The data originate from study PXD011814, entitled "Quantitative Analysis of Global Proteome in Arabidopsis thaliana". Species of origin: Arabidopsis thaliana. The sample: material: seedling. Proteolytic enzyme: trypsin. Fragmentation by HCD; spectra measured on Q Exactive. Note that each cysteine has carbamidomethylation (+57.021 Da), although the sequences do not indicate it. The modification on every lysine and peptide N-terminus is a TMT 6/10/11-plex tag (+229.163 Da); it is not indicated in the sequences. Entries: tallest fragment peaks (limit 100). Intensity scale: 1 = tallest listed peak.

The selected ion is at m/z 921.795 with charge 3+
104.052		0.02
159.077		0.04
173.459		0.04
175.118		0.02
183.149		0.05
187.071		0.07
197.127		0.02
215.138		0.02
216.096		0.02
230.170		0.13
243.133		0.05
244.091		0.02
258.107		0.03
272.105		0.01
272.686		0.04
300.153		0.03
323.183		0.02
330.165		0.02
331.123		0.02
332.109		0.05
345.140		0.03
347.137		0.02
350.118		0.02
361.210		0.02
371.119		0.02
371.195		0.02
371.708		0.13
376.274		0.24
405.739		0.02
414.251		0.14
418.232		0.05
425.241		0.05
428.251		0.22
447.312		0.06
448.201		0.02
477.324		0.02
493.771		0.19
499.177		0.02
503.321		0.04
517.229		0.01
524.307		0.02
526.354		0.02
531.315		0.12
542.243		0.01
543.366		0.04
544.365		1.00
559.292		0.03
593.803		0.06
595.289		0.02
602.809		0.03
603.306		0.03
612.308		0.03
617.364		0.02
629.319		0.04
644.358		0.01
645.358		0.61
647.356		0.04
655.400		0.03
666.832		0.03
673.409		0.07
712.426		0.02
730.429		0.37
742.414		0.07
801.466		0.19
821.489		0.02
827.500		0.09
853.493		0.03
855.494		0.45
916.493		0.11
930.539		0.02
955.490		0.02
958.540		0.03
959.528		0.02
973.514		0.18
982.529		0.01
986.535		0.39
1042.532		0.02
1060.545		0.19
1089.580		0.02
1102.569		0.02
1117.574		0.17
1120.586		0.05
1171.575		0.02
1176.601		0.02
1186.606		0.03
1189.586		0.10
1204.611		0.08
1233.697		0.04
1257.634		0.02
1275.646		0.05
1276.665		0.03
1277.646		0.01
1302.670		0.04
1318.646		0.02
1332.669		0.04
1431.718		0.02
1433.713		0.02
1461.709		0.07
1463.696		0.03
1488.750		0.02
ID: MGINPIMMSAGELESGN(+0.98)AGEPAK - firm, 99%
Modifications: deamidation on N17
Intensity explained: 76%
Observed mass: 2762.363 Da
Order not fixed by the main ion series: none
Ion assignments:
544.365 → y(3)
645.358 → b(4)
855.494 → b(6)
986.535 → b(7)
730.429 → y(5)
376.274 → y(1)
801.466 → y(6)
1060.545 → y(9)
973.514 → y(8)
1117.574 → b(8)
230.170 → whole tag
531.315 → b(3)
916.493 → y(7)
1189.586 → y(10)
827.500 → a(6)
1204.611 → b(9)
673.409 → y(4)
187.071 → int GE
742.414 → b(5)
1461.709 → b(12)
447.312 → y(2)
332.109 → int MMS-H2O
418.232 → b(2)
1275.646 → b(10)
243.133 → int EL
503.321 → a(3)
272.686 → y(3)++
1302.670 → y(11)
159.077 → int SA
1332.669 → b(11)
1186.606 → b(9)-H2O
958.540 → a(7)
345.140 → int SAGE
258.107 → int AGE
655.400 → y(4)-H2O
300.153 → int GEL
617.364 → a(4)
361.210 → b(1)
1042.532 → y(9)-H2O
1431.718 → y(12)
244.091 → int GN(+0.98)A
1089.580 → a(8)
1257.634 → b(10)-H2O
1171.575 → y(10)-H2O
215.138 → int EL-CO
1433.713 → a(12)
216.096 → int SAG
331.123 → int SGN(+0.98)A
526.354 → y(3)-H2O
347.137 → int MSAG
1488.750 → y(13)
104.052 → imm. M
330.165 → int LES
350.118 → int MMS